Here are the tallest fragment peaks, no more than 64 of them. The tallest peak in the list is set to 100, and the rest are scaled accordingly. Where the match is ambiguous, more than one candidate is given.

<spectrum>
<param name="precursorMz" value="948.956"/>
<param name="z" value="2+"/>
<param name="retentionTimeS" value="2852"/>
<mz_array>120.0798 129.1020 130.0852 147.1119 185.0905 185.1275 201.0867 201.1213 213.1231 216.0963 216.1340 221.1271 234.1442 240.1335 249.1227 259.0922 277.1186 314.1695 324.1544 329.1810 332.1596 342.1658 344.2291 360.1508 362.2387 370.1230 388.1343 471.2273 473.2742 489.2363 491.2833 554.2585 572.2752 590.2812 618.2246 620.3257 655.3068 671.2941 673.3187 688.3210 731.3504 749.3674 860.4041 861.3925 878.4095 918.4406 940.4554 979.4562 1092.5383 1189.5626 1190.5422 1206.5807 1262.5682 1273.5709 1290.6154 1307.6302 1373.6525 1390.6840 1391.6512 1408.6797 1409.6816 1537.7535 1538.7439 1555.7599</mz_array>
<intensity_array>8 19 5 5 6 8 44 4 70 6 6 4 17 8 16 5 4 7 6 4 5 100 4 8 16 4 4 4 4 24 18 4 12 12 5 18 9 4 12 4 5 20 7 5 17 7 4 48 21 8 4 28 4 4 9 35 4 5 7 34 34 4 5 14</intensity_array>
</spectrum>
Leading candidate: (+27.99)-IAEFTTNLTEEEEKSK, 0.85; or anything else, 0.15
Mods: formylation on the N-terminus | Chemical formula: C81H129N19O33 | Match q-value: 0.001 | Precursor neutral mass: 1895.897 Da | Order not fixed by the main ion series: I1-A2
Identified fragments:
120.0798 imm F
129.1020 y1-H2O+
130.0852 y1-NH3+
147.1119 y1+
185.1275 a2+
201.0867 AE internal
213.1231 b2+
216.0963 TN internal
216.1340 y2-H2O+
221.1271 FT-CO internal
234.1442 y2+
249.1227 FT internal
259.0922 EE internal
277.1186 EF internal
314.1695 a3+
324.1544 b3-H2O+
329.1810 TNL internal
342.1658 b3+
344.2291 y3-H2O+
362.2387 y3+
370.1230 EEE-H2O internal
388.1343 EEE internal
471.2273 b4-H2O+
473.2742 y4-H2O+
489.2363 b4+
491.2833 y4+
572.2752 b5-H2O+
590.2812 b5+
620.3257 y5+
673.3187 b6-H2O+
731.3504 y6-H2O+
749.3674 y6+
860.4041 y7-H2O+
878.4095 y7+
979.4562 y8+
1092.5383 y9+
1189.5626 y10-NH3+
1206.5807 y10+
1290.6154 y11-NH3+
1307.6302 y11+
1391.6512 y12-NH3+
1408.6797 y12+
1409.6816 y12+ M+1
1555.7599 y13+

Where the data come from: The enzyme used for digestion was trypsin. The measurements used Orbitrap Fusion Lumos as the mass spectrometer and HCD for fragmentation.